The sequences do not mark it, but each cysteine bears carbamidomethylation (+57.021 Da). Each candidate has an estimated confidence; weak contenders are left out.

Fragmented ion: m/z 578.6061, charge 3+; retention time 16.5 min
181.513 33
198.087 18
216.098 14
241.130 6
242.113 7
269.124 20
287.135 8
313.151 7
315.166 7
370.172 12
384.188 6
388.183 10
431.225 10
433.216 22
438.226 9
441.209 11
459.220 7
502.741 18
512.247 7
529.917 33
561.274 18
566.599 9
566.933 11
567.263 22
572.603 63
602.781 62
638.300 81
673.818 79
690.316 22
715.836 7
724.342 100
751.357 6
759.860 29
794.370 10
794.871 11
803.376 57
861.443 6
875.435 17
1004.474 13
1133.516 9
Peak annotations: y5 = 433.216, y6 +Q = 561.274, y7 +E = 690.316, y9 +GK = 875.435, y10 +E = 1004.474, y10^2 = 502.741, y11 +E = 1133.516, y11^2 = 567.263, y12^2 +A = 602.781, y13^2 +A = 638.300, y14^2 +A = 673.818, y15^2 +T = 724.342, y16^2 +A = 759.860, y17^2 +S = 803.376, b3 +GAS = 216.098, b4 +A = 287.135, b5 +T = 388.183, b6 +A = 459.220, y15-17^2 = 715.836, y17-18^2 = 794.370, y17-17^2 = 794.871, b3-18 = 198.087, b4-18 = 269.124, b5-18 = 370.172, b6-18 = 441.209, b7-18 = 512.247, a6 = 431.225, parent-18^3 = 572.603, int EGK = 315.166
Best hit: GASATAAAEEGKEQGSGGR (secure, 99%)
Molecular formula: C67H112N24O30
Share of listed intensity explained: 85%
Cleavages seen: 12 of 18
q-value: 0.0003
Species: Chlamydomonas reinhardtii
Neutral mass: 1732.796 Da
Order taken from the database: G1-A2, G11-K12, G15-R19

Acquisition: Sample: Chlamydomonas reinhardtii. Conditions of this sample: strain: CC-4422 (dhc1b-3, mt+); genotype: dhc1b-3 temperature-sensitive dynein-2 heavy chain mutant; material: cilia; treatment: 34 °C for 10 hours, in situ DSSO cross-linking; medium: Tris-acetate-phosphate (TAP); extract: DSSO cross-linked peptides, size exclusion chromatography fraction; fraction: SEC B12. Digestion enzyme: trypsin. MS used: Orbitrap Eclipse.